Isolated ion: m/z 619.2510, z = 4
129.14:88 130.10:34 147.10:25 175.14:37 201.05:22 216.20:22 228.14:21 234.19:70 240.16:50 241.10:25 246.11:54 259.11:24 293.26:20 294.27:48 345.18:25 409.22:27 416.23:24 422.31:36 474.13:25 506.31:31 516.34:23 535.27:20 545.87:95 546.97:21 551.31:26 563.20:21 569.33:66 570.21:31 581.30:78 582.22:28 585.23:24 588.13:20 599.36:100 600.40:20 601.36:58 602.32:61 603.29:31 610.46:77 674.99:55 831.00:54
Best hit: EKAEEEGGS[Phospho]EEEGSDRSPQESK (0.90)
Chemical formula: C93H149N28O49P
Calculated mass: 2472.9766 Da
Error: -0.7 ppm
Share of listed intensity explained: 32%
Cleavages seen: 7 of 21
Protein match: Neurofilament medium polypeptide (Nefm, P08553)
Residues: 707-728
Precursor neutral mass: 2472.975 Da
Order taken from the database: E1-E5, E6-E11, G13-S17, Q19-E20
Ions assigned:
  147.10 y1
  234.19 y2
  246.11 y4(2+)
  294.27 b5(2+)
  474.13 y4-17 or y8(2+)
  545.87 y10(2+)
  588.13 y5
  610.46 y11(2+)
  674.99 y6 or y12(2+)
  831.00 y7 or y16-98(2+)

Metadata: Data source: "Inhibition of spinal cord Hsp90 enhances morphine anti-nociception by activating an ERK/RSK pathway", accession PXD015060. Sample source (organism): Mus musculus. Instrument = Orbitrap Fusion Lumos. Fragment masses are of low resolution, good to about 0.5 m/z.